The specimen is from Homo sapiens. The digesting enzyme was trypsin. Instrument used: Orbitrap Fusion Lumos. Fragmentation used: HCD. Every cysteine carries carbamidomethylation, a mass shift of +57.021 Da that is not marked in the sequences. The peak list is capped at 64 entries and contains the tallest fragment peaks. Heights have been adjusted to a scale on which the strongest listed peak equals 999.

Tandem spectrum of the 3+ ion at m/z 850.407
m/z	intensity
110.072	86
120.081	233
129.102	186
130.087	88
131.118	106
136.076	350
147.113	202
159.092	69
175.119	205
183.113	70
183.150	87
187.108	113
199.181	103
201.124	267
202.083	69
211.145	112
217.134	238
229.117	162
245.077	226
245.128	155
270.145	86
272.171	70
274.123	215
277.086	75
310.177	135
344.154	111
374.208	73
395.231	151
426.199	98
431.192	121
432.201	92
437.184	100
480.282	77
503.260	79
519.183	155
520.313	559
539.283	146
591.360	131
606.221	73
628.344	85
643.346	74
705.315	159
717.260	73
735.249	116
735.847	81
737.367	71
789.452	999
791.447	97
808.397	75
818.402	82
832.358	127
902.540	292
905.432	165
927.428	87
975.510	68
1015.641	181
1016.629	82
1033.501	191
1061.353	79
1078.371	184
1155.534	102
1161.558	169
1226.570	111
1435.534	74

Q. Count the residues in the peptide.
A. 22 amino acid residues.

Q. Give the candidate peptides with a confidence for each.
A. M(ox)ENQSENNDIDEVIIPTAPLYK - secure

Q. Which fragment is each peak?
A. 147.113 = y1 | 310.177 = y2 | 520.313 = y4 | 591.360 = y5 | 789.452 = y7 | 395.231 = y7^2+ | 902.540 = y8 | 277.086 = b2 | 519.183 = b4 | 606.221 = b5 | 1078.371 = b9 | 1435.534 = b12 | 129.102 = y1-H2O | 130.087 = y1-NH3 | 717.260 = b6-H2O | 1061.353 = b9-NH3 | 270.145 = internal PTA | 374.208 = internal PLY | 480.282 = internal PTAPL | 643.346 = internal PTAPLY | 136.076 = Imm-Y

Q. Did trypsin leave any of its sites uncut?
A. No missed cleavages.

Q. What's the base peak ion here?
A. The peak at m/z 789.452 belongs to y7, i.e. the last 7 residues (PTAPLYK), charge 1+.